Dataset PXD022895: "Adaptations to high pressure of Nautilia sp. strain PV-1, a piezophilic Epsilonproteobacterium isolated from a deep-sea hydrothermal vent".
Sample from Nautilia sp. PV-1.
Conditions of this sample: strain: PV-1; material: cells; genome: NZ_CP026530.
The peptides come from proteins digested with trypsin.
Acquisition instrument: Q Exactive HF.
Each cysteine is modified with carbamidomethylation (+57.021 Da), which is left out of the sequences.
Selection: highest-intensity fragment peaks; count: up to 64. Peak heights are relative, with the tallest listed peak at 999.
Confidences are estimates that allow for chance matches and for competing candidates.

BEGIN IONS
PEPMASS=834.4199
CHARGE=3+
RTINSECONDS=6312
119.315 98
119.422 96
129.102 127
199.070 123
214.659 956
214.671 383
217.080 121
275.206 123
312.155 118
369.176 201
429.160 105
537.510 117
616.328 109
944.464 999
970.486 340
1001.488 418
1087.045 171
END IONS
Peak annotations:
| m/z | ion |
|---|---|
| 944.464 | y16++ |
| 1001.488 | y17++ |
| 970.486 | y8 |
| 369.176 | b4-H2O |
| 129.102 | y1-H2O |
| 199.070 | b2-H2O |
| 275.206 | y2 |
| 217.080 | b2 |
| 312.155 | b3-H2O |
| 616.328 | y5 |
| 429.160 | int. PDTD |
First choice: ESLGLNPDTDIFTKPEQPEDKK
Estimated probability: 0.90
PTMs: none | Molecular formula: C109H173N27O40 | Theoretical neutral mass: 2500.2333 Da | Share of listed intensity explained: 60% | Cleavages seen: 6 of 21 | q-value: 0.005 | From protein: Aconitate hydratase B (acnB, B9L6J0)